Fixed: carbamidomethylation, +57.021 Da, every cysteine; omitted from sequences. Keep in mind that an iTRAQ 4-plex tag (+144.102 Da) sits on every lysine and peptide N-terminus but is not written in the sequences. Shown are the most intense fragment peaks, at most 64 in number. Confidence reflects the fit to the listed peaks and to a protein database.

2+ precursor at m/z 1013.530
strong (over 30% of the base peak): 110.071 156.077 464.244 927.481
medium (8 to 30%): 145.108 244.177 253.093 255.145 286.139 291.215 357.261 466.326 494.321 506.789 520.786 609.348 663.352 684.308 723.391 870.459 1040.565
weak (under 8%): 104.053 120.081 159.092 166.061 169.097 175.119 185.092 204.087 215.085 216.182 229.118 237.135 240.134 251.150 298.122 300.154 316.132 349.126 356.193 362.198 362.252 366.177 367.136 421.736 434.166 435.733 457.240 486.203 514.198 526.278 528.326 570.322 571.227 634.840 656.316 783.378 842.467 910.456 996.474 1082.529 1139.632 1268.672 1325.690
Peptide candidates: {"VIHDNFGIVEGLMTTVH": "99%"}
Chemical formula: C88[13C]3H144N23[15N]O26S; Monoisotopic mass: 2025.0475 Da; Explained intensity: 73%; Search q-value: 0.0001; Measured neutral mass: 2025.045 Da; Order taken from the database: L12-M13
What each peak is: 104.05 = imm. M, 110.07 = imm. H, 120.08 = imm. F, 145.11 = whole tag, 156.08 = y_1, 216.18 = a_1, 229.12 = internal-VE, 237.14 = y_2-H2O, 244.18 = b_1, 251.15 = internal-IH, 253.09 = internal-HD, 255.15 = y_2, 286.14 = internal-VEG, 300.15 = internal-EGL, 356.19 = y_3, 357.26 = b_2, 366.18 = internal-IHD, 367.14 = internal-HDN, 434.17 = internal-DNFG, 457.24 = y_4, 466.33 = a_3, 494.32 = b_3, 520.79 = b_8(2+), 570.32 = b_9(2+), 609.35 = b_4, 634.84 = b_10(2+), 663.35 = b_11(2+), 723.39 = b_5, 842.47 = a_6, 870.46 = b_6, 910.46 = b_7-NH3, 927.48 = b_7, 1040.57 = b_8, 1139.63 = b_9, 1268.67 = b_10, 1325.69 = b_11

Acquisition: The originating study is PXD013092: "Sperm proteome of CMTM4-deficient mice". Biological source: Mus musculus. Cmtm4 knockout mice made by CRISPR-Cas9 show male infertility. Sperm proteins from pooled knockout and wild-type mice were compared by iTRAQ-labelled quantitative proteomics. Conditions of this sample: material: sperm; itraq mix: Cmtm4 knockout and wild type. The peptides result from digestion with trypsin. What were the spectra measured on? Q Exactive.